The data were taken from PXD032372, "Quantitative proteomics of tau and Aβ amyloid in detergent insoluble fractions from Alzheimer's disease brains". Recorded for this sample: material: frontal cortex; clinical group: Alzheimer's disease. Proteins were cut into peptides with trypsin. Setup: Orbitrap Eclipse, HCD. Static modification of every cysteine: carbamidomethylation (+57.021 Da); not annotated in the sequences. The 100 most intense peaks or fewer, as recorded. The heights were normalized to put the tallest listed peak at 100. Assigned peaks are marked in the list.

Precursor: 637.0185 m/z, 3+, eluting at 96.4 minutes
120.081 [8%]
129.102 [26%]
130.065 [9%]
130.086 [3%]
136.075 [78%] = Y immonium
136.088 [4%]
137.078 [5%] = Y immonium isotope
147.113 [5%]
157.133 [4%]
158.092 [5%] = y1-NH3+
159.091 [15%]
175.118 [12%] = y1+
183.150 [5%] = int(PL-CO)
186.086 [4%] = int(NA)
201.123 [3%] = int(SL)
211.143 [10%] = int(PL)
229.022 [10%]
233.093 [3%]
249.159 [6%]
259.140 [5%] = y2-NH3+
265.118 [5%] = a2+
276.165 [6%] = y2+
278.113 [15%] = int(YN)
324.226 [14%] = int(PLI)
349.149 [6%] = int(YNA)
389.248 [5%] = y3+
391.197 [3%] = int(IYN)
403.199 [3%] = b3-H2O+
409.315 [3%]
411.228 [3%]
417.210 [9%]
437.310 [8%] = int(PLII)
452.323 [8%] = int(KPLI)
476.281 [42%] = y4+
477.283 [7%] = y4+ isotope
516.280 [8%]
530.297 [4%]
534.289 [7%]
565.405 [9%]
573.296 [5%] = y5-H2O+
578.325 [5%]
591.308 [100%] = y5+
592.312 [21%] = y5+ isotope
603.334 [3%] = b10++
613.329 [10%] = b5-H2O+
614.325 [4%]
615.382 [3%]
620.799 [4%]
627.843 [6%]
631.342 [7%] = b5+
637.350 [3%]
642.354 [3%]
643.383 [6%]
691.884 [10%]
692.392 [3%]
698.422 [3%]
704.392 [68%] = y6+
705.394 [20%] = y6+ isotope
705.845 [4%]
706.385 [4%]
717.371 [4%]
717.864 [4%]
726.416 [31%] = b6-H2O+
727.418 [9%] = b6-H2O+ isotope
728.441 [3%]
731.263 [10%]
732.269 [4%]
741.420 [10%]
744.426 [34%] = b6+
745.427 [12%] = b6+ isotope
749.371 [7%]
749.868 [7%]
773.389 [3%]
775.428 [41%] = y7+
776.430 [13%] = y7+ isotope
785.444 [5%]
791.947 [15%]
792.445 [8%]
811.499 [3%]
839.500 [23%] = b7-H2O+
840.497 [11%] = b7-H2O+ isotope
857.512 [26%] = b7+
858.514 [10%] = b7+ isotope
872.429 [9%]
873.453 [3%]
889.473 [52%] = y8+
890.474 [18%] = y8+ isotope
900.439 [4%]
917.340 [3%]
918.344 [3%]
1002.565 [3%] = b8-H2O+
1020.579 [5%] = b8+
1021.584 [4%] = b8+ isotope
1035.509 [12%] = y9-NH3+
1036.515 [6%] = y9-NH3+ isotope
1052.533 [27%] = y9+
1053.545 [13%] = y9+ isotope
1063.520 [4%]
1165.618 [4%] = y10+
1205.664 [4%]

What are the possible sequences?
#1 EYKPLIIYNAIDSLTR | confident